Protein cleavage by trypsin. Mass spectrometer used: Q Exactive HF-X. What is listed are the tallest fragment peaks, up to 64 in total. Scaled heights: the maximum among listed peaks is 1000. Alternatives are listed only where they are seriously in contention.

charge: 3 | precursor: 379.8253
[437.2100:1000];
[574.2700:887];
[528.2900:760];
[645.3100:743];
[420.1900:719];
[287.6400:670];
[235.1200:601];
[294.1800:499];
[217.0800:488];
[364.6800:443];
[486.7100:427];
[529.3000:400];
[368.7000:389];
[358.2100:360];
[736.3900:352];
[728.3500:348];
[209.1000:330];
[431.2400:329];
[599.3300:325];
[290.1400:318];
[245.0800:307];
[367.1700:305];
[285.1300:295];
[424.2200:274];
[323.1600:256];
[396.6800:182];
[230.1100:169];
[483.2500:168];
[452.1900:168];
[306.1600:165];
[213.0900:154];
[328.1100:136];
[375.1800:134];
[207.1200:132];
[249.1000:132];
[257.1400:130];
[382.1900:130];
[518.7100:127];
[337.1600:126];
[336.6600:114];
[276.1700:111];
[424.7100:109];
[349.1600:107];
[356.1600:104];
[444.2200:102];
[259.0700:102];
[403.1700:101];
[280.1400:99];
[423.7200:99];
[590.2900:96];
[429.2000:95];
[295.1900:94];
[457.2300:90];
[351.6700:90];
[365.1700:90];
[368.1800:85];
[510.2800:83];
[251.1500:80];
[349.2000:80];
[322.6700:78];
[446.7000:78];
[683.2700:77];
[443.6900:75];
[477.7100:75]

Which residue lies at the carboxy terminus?
Arginine, symbol R.

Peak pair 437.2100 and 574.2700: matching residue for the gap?
They sit 137.0600 apart, and that matches histidine (H) (residue mass 137.0589).

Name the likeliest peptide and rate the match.
TDEM[+15.9949]AHFDR (99%)

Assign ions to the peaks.
437.2100: y3
574.2700: y4
287.6400: y4++
645.3100: y5
323.1600: y5++
396.6800: y6++
518.7100: y8++
217.0800: b2
420.1900: y3-NH3
728.3500: y6-CH4SO
452.1900: y7-H2O++
486.7100: y8-CH4SO++
328.1100: b3-H2O

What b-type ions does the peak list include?
b2.

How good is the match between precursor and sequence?
The expected m/z is 379.8258, making the error -1.4 ppm.

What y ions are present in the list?
y3, y4, y5, y6 and y8.

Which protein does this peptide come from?
Catalase (Cat, P04762), residues 58 to 66; the same sequence is also encoded elsewhere (other genes: 1).